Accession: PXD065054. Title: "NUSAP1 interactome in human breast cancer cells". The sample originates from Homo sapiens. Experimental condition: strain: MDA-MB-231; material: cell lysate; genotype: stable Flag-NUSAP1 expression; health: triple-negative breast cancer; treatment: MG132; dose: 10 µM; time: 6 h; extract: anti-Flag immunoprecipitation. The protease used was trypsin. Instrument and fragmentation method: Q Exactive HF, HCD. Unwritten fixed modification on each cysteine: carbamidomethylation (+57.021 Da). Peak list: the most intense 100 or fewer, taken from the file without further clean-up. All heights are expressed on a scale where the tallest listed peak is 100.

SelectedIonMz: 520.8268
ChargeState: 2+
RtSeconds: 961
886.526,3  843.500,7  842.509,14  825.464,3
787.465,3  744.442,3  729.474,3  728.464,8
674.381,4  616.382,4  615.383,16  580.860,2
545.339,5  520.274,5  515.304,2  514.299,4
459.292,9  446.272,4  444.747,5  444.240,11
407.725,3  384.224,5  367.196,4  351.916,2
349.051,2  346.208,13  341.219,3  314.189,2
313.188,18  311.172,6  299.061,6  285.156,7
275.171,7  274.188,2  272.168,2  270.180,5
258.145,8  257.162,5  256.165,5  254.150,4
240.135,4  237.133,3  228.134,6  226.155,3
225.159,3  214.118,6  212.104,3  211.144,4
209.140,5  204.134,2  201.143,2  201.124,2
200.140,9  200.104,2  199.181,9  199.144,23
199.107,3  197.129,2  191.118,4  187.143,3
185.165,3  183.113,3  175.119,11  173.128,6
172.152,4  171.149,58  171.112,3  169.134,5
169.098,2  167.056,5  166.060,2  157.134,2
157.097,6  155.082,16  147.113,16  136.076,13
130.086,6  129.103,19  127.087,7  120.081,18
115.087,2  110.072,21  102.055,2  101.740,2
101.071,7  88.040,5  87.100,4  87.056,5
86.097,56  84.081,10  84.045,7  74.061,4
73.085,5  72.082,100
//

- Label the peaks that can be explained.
  72.082 imm V; 73.085 imm V M+1; 84.045 imm Q-NH3; 84.081 imm K-NH3; 86.097 imm L/I; 87.056 imm N; 87.100 imm L/I M+1; 101.071 imm Q; 129.103 y1-H2O; 130.086 y1-NH3; 147.113 y1; 157.097 int(GV); 171.112 int(LG); 171.149 a2; 172.152 a2 M+1; 199.144 b2; 200.104 int(AQ); 200.140 int(NL-CO); 201.143 int(NL-CO) M+1; 214.118 int(VN); 228.134 int(NL); 257.162 y2-H2O; 258.145 y2-NH3; 270.180 int(LGV); 275.171 y2; 285.156 int(NLG); 313.188 b3; 314.189 b3 M+1; 341.219 int(GVLA); 346.208 y3; 384.224 int(VNLG); 459.292 y4; 615.383 y6; 616.382 y6 M+1; 728.464 y7; 729.474 y7 M+1; 842.509 y8

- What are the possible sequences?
  VVNLGVLAQK (99%)